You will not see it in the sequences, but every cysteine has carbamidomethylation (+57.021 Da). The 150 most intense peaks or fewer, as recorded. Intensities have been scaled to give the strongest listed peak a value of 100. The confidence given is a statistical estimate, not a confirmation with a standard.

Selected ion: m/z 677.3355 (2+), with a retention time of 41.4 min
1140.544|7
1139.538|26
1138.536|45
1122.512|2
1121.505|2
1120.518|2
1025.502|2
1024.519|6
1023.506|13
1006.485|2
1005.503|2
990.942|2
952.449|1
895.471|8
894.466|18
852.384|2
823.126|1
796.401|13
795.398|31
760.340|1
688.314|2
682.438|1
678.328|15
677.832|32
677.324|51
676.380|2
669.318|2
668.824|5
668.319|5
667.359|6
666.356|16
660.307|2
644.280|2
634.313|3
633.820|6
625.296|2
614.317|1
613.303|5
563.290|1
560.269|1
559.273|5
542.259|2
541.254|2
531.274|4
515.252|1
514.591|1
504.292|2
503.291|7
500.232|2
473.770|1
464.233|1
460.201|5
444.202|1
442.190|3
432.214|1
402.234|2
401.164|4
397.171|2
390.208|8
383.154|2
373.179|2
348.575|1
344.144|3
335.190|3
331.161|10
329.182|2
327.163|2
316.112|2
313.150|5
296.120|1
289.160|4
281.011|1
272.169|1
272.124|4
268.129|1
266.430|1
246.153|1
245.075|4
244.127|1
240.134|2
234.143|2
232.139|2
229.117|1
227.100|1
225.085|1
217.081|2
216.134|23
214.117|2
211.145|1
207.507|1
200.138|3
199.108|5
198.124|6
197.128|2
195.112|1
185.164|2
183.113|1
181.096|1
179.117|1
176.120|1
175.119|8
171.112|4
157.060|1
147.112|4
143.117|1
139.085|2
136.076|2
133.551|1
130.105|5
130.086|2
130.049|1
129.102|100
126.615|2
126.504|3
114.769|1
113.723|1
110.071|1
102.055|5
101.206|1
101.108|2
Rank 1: SKDEVEYLTNR (confident)
Precursor error: -0.6 ppm | Protein match: Malate dehydrogenase (AXG93_3384s1160, A0A176WH29) | Location: 233-243 | Neutral mass: 1352.656 Da
Fragment matches: 175.12 [y1], 289.16 [y2], 390.21 [y3], 503.29 [y4], 666.36 [y5], 795.40 [y6], 894.47 [y7], 1023.51 [y8], 1138.54 [y9], 633.82 [y10^2+], 216.13 [b2], 331.16 [b3], 460.20 [b4], 559.27 [b5], 688.31 [b6], 373.18 [y3-NH3], 1005.50 [y8-H2O], 1006.49 [y8-NH3], 1120.52 [y9-H2O], 1121.51 [y9-NH3], 198.12 [b2-H2O], 199.11 [b2-NH3], 313.15 [b3-H2O], 442.19 [b4-H2O], 531.27 [a5], 217.08 [internal DE-CO], 229.12 [internal EV], 244.13 [internal KD], 245.08 [internal DE], 329.18 [internal LTN], 344.14 [internal DEV], 101.11 [immonium K], 102.06 [immonium E], 136.08 [immonium Y], 176.12 [y1 isotope], 504.29 [y4 isotope], 667.36 [y5 isotope], 796.40 [y6 isotope], 895.47 [y7 isotope], 1122.51 [y9-NH3 isotope], 1139.54 [y9 isotope], 1140.54 [y9 2nd isotope]

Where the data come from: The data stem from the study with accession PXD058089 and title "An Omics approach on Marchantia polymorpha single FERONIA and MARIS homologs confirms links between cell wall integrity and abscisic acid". Taxonomy: Marchantia polymorpha. The sample: run type: fraction series; material: thallus with rhizoids; pooled conditions: Tak-1, Tak-2, Mpfer-1, Mpmri-1; extract: strong cation exchange fractionation; fraction: SCX fraction 7. The peptides come from proteins digested with trypsin. Instrument used: Q Exactive Plus. Fragmentation used: HCD.